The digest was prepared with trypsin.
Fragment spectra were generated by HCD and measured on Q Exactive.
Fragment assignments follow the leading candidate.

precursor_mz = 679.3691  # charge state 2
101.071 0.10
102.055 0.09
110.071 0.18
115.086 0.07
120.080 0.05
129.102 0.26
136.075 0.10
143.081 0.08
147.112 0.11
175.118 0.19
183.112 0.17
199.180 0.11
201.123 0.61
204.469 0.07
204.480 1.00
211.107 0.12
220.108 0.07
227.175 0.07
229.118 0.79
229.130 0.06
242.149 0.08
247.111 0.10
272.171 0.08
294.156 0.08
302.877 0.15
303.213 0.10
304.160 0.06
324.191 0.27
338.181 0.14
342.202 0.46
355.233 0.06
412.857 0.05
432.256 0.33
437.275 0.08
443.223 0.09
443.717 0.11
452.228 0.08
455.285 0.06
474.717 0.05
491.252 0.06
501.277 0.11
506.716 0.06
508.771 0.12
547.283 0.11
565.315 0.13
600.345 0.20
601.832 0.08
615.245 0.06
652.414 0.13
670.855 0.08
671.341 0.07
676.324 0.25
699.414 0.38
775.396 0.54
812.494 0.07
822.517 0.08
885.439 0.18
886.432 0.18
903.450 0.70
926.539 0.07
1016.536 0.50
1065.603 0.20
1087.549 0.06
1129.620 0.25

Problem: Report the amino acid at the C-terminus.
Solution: K (lysine).

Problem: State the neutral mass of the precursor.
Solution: Taking the proton mass 1.00728 off the m/z and then multiplying by 2 gives 1356.724 Da.

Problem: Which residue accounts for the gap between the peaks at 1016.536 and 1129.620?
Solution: A gap of 113.084 fits leucine or isoleucine (L/I), residue mass 113.084.

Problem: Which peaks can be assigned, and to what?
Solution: 147.11 (y1), 303.21 (y2), 432.26 (y3), 547.28 (y4), 676.32 (y5), 775.40 (y6), 903.45 (y7), 452.23 (y7 2+), 1016.54 (y8), 508.77 (y8 2+), 1129.62 (y9), 565.32 (y9 2+), 229.12 (b2), 342.20 (b3), 455.29 (b4), 129.10 (y1-H2O), 885.44 (y7-H2O), 886.43 (y7-NH3), 443.22 (y7-H2O 2+), 443.72 (y7-NH3 2+), 211.11 (b2-H2O), 324.19 (b3-H2O), 437.28 (b4-H2O), 102.06 (a1), 201.12 (a2), 670.86 (precursor-NH3 2+), 199.18 (internal LL-CO), 227.18 (internal LL), 242.15 (internal LQ), 355.23 (internal LLQ), 101.07 (imm Q)

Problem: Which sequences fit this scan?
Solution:
1) EVLLQVEDERK: 99%

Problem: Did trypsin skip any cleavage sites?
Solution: 1 in total, after R10.

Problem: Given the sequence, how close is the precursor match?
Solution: Against the calculated m/z of 679.3697, the error is -0.9 ppm.